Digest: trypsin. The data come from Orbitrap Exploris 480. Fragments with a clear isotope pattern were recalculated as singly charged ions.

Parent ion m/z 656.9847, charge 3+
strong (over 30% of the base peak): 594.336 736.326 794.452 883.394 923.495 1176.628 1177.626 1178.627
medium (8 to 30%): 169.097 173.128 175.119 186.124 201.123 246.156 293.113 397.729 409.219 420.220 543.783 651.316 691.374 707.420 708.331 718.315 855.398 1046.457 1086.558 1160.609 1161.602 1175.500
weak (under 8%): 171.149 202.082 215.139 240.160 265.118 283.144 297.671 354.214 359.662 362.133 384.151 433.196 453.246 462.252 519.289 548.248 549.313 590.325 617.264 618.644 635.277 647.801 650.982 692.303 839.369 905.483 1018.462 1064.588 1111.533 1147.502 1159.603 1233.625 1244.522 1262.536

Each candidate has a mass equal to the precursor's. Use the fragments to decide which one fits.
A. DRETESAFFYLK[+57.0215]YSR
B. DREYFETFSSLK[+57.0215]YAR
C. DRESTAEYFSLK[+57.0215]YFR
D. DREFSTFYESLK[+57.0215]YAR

Answer: D

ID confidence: 90%
Assignments: int SL-CO 173.128; y1 175.119; int SL 201.123; y2 246.156; int YE-CO 265.118; int YE 293.113; y4²⁺ 297.671; y5²⁺ 354.214; b6-H2O²⁺ 359.662; b3-NH3 384.151; y6²⁺ 397.729; y3 409.219; b7-H2O²⁺ 433.196; y7-H2O²⁺ 453.246; y7²⁺ 462.252; y8²⁺ 543.783; b4 548.248; y4 594.336; b5-H2O 617.264; y14³⁺ 618.644; b5 635.277; prec-H2O³⁺ 650.982; prec-NH3³⁺ 651.316; y5 707.420; a6 708.331; b6-H2O 718.315; b6 736.326; y6 794.452; a7 855.398; b7 883.394; y7-H2O 905.483; y7 923.495; a8 1018.462; b8 1046.457; y8 1086.558; a9 1147.502; b9 1175.500; y9 1233.625; b10-H2O 1244.522; b10 1262.536